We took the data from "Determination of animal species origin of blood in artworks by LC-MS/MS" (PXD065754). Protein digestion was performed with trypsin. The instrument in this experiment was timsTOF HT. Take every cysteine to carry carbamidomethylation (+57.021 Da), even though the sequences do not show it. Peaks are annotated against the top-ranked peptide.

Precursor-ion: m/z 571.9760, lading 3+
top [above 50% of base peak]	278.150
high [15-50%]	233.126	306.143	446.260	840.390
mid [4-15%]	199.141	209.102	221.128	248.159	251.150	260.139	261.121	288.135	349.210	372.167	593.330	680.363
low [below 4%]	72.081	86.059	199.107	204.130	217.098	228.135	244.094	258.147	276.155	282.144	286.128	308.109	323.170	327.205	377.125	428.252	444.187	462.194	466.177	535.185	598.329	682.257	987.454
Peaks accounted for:
b2	209.102
y2-H2O	258.147
y4²⁺	260.139
y2	276.155
b3	372.167
y7-H2O²⁺	428.252
b5	598.329
ID: AHYILNEQILKDEK - 90%
Modified residues: none; Calculated monoisotopic mass: 1712.9097 Da; Mass error: -2.1 ppm; Explained intensity: 10%; Backbone bonds with an ion: 5 of 13; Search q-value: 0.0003; Source protein: Pregnancy zone protein-like (PZP, A0ABI7YCX2)